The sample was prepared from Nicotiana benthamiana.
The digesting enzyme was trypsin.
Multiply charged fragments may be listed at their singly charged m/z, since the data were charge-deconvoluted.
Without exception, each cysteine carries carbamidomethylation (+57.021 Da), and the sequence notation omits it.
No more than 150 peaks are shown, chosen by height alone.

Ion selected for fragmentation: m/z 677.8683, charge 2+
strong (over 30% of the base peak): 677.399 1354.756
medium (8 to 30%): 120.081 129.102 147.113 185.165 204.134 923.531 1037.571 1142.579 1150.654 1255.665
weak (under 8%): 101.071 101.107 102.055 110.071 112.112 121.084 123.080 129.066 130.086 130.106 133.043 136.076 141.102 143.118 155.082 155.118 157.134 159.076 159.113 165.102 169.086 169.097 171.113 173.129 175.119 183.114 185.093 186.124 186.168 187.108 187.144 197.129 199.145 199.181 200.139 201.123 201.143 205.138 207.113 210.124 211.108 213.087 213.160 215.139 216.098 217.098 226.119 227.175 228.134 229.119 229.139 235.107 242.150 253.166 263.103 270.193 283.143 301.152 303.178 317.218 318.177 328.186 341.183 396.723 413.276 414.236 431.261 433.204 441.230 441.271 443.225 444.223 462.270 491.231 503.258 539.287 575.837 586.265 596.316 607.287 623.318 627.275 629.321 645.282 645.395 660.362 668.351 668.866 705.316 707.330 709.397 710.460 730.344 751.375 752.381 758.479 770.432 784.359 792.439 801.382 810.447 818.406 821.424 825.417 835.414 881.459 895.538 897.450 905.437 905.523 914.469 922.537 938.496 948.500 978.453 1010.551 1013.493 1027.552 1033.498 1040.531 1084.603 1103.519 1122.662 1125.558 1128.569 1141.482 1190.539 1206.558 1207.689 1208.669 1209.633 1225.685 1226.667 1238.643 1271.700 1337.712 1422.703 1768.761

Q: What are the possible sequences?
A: VLDLLRPDDNGK (0.99)

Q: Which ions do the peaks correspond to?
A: 1037.571 b9, 204.134 y2, 1142.579 y10, 129.102 y1-18, 185.165 a2, 1255.665 y11, 147.113 y1, 1027.552 y9, 1125.558 y10-17, 328.186 b3, 318.177 y3, 213.160 b2, 130.086 y1-17, 668.866 precursor-18^2, 914.469 y8, 645.282 y6, 186.124 y2-18, 710.460 b6, 801.382 y7, 922.537 b8, 433.204 y4, 205.138 y2 iso1, 1238.643 y11-17, 627.275 y6-18, 101.107 imm K, 441.271 b4, 186.168 a2 iso1, 187.108 y2-17, 130.106 y1-18 iso1, 301.152 y3-17, 784.359 y7-17, 897.450 y8-17, 413.276 a4

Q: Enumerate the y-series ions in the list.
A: y1, y2, y3, y4, y6, y7, y8, y9, y10 and y11.

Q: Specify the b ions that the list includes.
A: b2, b3, b4, b6, b8 and b9.

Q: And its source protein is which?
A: Splicing factor 3B subunit 3-like (LOC104243777, A0A1U7Y2G3, Nicotiana sylvestris), residues 37 to 48; the same sequence is also encoded elsewhere (other genes: 1).

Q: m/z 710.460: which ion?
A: mz=710.460; ion=b6; description=the first 6 residues (VLDLLR), charge 1+